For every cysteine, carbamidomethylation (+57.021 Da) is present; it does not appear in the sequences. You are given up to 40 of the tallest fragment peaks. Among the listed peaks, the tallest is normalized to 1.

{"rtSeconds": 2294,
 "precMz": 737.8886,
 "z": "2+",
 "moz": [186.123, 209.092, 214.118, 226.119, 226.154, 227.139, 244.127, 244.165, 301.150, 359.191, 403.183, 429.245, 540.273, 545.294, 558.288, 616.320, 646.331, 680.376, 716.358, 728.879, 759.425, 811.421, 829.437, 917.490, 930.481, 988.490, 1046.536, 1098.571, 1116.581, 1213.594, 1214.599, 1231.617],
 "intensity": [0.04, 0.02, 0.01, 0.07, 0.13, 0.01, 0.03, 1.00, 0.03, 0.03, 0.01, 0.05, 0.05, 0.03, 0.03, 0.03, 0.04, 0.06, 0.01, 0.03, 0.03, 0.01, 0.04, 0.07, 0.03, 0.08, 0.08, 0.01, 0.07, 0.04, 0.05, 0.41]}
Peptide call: DKGKEGTITSVDPK - near certain
Precursor error: -3.3 ppm | Bond coverage: 10 of 13 | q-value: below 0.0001 | Protein: Large ribosomal subunit protein uL24 (rplX, Q5LW47) | Residues the ladder does not order: G6-T7, S10-V11, P13-K14
Annotation: 186.123: int. KG | 226.119: b2-H2O | 226.154: y2-H2O | 227.139: y2-NH3 | 244.127: b2 | 244.165: y2 | 301.150: b3 | 359.191: y3 | 403.183: int. TSVD | 429.245: b4 | 540.273: b5-H2O | 545.294: y5 | 558.288: b5 | 646.331: y6 | 680.376: y13++ | 716.358: b7 | 728.879: prec-H2O++ | 759.425: y7 | 811.421: b8-H2O | 829.437: b8 | 917.490: y9 | 930.481: b9 | 1046.536: y10 | 1098.571: b11-H2O | 1116.581: b11 | 1213.594: b12-H2O | 1214.599: b12-NH3 | 1231.617: b12

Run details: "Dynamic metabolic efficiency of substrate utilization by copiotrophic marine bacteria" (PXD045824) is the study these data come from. The study covers Alteromonas macleodii and Ruegeria pomeroyi DSS-3. Recorded for this sample: strain: DSS-3; material: cells; medium: acetate. enzyme=trypsin. Which instrument? Orbitrap Fusion.